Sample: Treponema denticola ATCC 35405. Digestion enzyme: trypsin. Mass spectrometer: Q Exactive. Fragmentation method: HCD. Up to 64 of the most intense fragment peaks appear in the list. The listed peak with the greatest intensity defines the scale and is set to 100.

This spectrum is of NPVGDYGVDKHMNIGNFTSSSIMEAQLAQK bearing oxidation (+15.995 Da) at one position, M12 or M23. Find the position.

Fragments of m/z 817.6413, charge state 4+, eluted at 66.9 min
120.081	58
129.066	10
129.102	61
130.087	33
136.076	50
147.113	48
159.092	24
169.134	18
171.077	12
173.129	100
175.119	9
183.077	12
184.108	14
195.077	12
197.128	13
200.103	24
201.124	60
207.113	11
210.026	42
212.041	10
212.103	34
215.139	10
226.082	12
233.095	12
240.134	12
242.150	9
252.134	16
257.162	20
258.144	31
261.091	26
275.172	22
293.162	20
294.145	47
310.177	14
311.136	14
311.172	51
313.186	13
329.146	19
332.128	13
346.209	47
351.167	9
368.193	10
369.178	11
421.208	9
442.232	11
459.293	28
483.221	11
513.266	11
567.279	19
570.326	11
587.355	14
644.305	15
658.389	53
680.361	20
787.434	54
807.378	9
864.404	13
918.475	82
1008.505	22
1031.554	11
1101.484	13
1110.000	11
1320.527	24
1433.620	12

The site is M12, that is, NPVGDYGVDKHM(ox)NIGNFTSSSIMEAQLAQK. The assignment to M12 agrees with b15(2+) at 807.378, y8 at 918.475 and y9 at 1031.554, while the assignment to M23 does not.

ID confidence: 99%
Fragment assignments:
| m/z | ion |
|---|---|
| 120.081 | F immonium |
| 129.102 | y1-H2O |
| 130.087 | y1-NH3 |
| 136.076 | Y immonium |
| 147.113 | y1 |
| 169.134 | PV-CO internal |
| 173.129 | SI-CO internal |
| 184.108 | a2 |
| 195.077 | b2-NH3 |
| 197.128 | PV internal |
| 200.103 | AQ internal |
| 201.124 | SI internal |
| 212.103 | b2 |
| 233.095 | ME-CO internal |
| 242.150 | QL internal |
| 257.162 | y2-H2O |
| 258.144 | y2-NH3 |
| 261.091 | ME internal |
| 275.172 | y2 |
| 293.162 | b3-H2O |
| 294.145 | b3-NH3 |
| 311.136 | EAQ-H2O internal |
| 311.172 | b3 |
| 313.186 | AQL internal |
| 329.146 | EAQ internal |
| 332.128 | MEA internal |
| 346.209 | y3 |
| 351.167 | b4-NH3 |
| 368.193 | b4 |
| 369.178 | PVGD internal |
| 442.232 | EAQL internal |
| 459.293 | y4 |
| 483.221 | b5 |
| 570.326 | y5-NH3 |
| 587.355 | y5 |
| 658.389 | y6 |
| 787.434 | y7 |
| 807.378 | b15(2+) |
| 918.475 | y8 |
| 1031.554 | y9 |
| 1110.000 | b21-H2O(2+) |